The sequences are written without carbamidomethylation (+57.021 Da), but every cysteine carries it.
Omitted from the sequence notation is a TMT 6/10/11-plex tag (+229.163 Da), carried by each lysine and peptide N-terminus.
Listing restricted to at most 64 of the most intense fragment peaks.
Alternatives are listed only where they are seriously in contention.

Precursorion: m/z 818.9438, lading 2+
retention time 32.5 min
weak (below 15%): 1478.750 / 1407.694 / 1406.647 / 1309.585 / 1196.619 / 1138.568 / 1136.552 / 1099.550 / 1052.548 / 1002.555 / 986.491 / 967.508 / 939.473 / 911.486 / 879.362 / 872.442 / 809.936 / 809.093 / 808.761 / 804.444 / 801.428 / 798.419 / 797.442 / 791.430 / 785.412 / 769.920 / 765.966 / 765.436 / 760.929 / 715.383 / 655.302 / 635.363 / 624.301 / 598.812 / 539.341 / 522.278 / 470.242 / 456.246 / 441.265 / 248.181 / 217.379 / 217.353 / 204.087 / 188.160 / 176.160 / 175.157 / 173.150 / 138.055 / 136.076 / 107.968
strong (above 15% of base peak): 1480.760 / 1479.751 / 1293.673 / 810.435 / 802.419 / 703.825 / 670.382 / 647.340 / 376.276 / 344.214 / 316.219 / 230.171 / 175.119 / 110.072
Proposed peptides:
1. NPPINSDMYK	99%
Modifications: only the fixed ones
Molecular formula: C67[13C]8H119N15[15N]2O21S
Share of listed intensity explained: 56%
Backbone bonds with an ion: 8 of 9
Observed mass: 1635.873 Da
Interpreted peaks:
376.276 → y1
539.341 → y2
670.382 → y3
785.412 → y4
872.442 → y5
986.491 → y6
1196.619 → y8
598.812 → y8²⁺
1293.673 → y9
647.340 → y9²⁺
344.214 → b1
441.265 → b2
967.508 → b7
316.219 → a1
809.936 → precursor-H2O²⁺
810.435 → precursor-NH3²⁺
624.301 → PPINSD internal
136.076 → Y immonium
230.171 → cleaved tag

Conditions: Biological source: Rattus norvegicus. The sample: material: adenohypophysis; multiplexed conditions: negative control and GnRH (gonadorelin) treated. Cleavage enzyme: trypsin. MS instrument: Q Exactive HF | fragmentation: HCD.